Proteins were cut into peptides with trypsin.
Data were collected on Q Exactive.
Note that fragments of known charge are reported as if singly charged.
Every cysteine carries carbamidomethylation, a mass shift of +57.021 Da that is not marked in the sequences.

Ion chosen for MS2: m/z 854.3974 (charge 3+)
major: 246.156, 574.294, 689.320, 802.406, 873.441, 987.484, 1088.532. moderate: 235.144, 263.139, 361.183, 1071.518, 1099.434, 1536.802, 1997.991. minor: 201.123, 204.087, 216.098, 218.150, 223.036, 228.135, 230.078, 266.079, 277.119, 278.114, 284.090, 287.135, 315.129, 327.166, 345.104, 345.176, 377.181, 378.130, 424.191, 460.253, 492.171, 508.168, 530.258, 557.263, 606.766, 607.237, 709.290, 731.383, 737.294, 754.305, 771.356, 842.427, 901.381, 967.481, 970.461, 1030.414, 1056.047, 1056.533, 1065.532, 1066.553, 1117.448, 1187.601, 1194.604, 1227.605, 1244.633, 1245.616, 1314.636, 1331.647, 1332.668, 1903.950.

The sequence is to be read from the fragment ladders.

Taking the precursor at m/z 854.3974 with its charge of 3+, we get a neutral mass of 2560.170 Da.

y series, C-terminal end first, starting from the mass of water plus a proton (19.018):
y2 246.156: +227.138 = a mass that would fit A + R, or L/I + N, or Q + V
y3 361.183: +115.027 = D
y4 460.253: +99.070 = V
y5 574.294: +114.041 = N
y6 689.320: +115.026 = D
y7 802.406: +113.086 = L/I
y8 873.441: +71.035 = A
y9 987.484: +114.043 = N
y10 1088.532: +101.048 = T
y11 1187.601: +99.069 = V
y12 1244.633: +57.032 = G
y13 1331.647: +87.014 = S
From the end of the y ladder to the whole peptide (MH+): 1229.53 = a gap that this step does not resolve

Here is the b series, read from the N-terminus and starting from a proton (1.007):
b2 263.139: +262.132 = a mass that would fit V + Y
b3 377.181: +114.042 = N
b5 607.237: +230.056 = a mass that would fit D + D
b6 754.305: +147.068 = F
b7 901.381: +147.076 = F
b8 1030.414: +129.033 = E
b9 1117.448: +87.034 = S

Joining the ladders at b 1117.448 and y 1331.647: 113.09 = L/I

That gives [262.132 Da]N[230.056 Da]FFESLSGVTNALDNVD[227.138 Da]; these steps do not settle the rest. L = Leu or Ile.

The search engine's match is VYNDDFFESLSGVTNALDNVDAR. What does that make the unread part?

VY weighs 262.132, for the gap of 262.132.
DD weighs 230.054, for the gap of 230.056.
AR weighs 227.138, for the gap of 227.138.
Its calculated mass is 2560.172 Da, and the precursor gives 2560.170.

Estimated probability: 0.99
Peak assignments: int. SL at 201.123 | int. TN at 216.098 | int. ND at 230.078 | a2 at 235.144 | y2 at 246.156 | b2 at 263.139 | int. FE at 277.119 | int. YN at 278.114 | int. TNA at 287.135 | int. NDD at 345.104 | int. SLSG at 345.176 | y3 at 361.183 | b3 at 377.181 | int. DDF at 378.130 | y4 at 460.253 | int. NDDF at 492.171 | int. YNDD at 508.168 | y5-NH3 at 557.263 | y5 at 574.294 | b5 at 607.237 | y6 at 689.320 | b6 at 754.305 | y7 at 802.406 | y8 at 873.441 | b7 at 901.381 | y9-NH3 at 970.461 | y9 at 987.484 | b8 at 1030.414 | y10 at 1088.532 | b9-H2O at 1099.434 | b9 at 1117.448 | y11 at 1187.601 | y12-NH3 at 1227.605 | y12 at 1244.633 | y13-NH3 at 1314.636 | y13 at 1331.647